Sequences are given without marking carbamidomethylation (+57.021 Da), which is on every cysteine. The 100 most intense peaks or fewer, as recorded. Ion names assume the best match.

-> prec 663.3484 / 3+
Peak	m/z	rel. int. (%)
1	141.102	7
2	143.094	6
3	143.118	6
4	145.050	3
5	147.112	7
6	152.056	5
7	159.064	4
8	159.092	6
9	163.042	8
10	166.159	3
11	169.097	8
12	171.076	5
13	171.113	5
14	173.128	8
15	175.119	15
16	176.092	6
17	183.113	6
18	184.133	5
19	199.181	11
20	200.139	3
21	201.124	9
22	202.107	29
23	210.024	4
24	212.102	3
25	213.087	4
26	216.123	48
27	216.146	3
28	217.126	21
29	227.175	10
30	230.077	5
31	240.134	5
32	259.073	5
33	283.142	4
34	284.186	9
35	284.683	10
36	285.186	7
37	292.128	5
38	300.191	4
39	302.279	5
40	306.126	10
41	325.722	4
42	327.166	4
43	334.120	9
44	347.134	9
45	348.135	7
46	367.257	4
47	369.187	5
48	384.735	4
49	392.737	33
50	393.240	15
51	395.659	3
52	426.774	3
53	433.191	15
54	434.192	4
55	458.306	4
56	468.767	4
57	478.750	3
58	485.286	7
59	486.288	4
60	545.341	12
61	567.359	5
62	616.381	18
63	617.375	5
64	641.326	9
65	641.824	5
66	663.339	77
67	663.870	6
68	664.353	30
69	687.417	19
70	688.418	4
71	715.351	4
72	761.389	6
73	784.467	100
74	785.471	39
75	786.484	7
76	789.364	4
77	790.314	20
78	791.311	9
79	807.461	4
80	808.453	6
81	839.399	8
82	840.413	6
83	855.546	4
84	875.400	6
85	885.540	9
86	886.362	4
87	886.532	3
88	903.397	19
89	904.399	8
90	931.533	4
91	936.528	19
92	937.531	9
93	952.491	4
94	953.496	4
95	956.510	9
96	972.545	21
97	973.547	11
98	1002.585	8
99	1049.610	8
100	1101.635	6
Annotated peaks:
| m/z | ion |
|---|---|
| 175.119 | y1 +R |
| 458.306 | y4 +AVI |
| 545.341 | y5 +S |
| 616.381 | y6 +A |
| 687.417 | y7 +A |
| 784.467 | y8 +P |
| 392.737 | y8^2+ |
| 972.545 | y10 +ST |
| 334.120 | b2 +M(+15.99)W |
| 433.191 | b3 +V |
| 790.314 | b7 |
| 903.397 | b8 +L |
| 839.399 | b8-CH4SO |
| 886.362 | b8-NH3 |
| 952.491 | b9-CH4SO |
| 306.126 | a2 |
| 240.134 | internal-PAA |
| 327.166 | internal-PAAS |
| 159.092 | imm W |
| 393.240 | y8^2+ M+1 |
| 434.192 | b3 M+1 |
| 688.418 | y7 M+1 |
| 785.471 | y8 M+1 |
| 791.311 | b7 M+1 |
| 904.399 | b8 M+1 |
| 953.496 | b9-CH4SO M+1 |
| 973.547 | y10 M+1 |
Rank 1: M(+15.99)WVGQDGLLSTPAASAVIR (0.99)
Molecular formula: C87H142N24O27S
Share of listed intensity explained: 41%
Backbone bonds with an ion: 11 of 18
Protein match: Uncharacterized protein (Esi_0430_0005, D8LN90)
Residues: 569-587
Taxon: Ectocarpus siliculosus
Measured neutral mass: 1987.023 Da
Order not fixed by the main ion series: M1-W2, G4-G7, S10-T11, A16-I18

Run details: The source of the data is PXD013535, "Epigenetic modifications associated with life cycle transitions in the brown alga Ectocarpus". Sample species: Ectocarpus siliculosus. Sample conditions: strain: Ec32; material: histones from isolated nuclei; extract: acid-extracted histones, SDS-PAGE gel band, protease digest. Cleaved with trypsin. The fragmentation method was HCD, and the measurements were made on Q Exactive HF-X.